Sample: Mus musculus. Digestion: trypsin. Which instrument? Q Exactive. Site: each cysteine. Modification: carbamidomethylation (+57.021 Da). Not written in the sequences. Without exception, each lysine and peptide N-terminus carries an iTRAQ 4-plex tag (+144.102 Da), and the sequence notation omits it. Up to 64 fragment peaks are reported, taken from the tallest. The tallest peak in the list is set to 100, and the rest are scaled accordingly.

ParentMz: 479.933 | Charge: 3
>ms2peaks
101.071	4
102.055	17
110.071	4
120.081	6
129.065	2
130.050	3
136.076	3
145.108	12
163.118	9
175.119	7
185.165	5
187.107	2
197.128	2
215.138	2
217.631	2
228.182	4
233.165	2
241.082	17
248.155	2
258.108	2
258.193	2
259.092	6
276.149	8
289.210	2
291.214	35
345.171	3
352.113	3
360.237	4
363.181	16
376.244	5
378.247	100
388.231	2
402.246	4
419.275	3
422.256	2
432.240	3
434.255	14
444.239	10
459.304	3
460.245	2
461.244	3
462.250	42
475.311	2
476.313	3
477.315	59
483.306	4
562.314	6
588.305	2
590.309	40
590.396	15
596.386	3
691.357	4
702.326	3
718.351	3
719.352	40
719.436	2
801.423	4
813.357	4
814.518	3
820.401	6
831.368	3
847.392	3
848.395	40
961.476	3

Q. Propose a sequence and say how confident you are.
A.
  MSVQEEIVSK | confident

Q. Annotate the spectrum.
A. 101.071 imm(Q), 102.055 imm(E), 145.108 whole tag, 187.107 internal SV, 241.082 internal EE-H2O, 248.155 a1+, 258.108 internal QE, 259.092 internal EE, 276.149 b1+, 291.214 y1+, 345.171 b2-H2O+, 360.237 y2-H2O+, 363.181 b2+, 378.247 y2+, 434.255 a3+, 444.239 b3-H2O+, 459.304 y3-H2O+, 462.250 b3+, 477.315 y3+, 562.314 a4+, 590.309 b4+, 590.396 y4+, 691.357 a5+, 702.326 b5-NH3+, 719.352 b5+, 719.436 y5+, 820.401 a6+, 831.368 b6-NH3+, 848.395 b6+, 961.476 b7+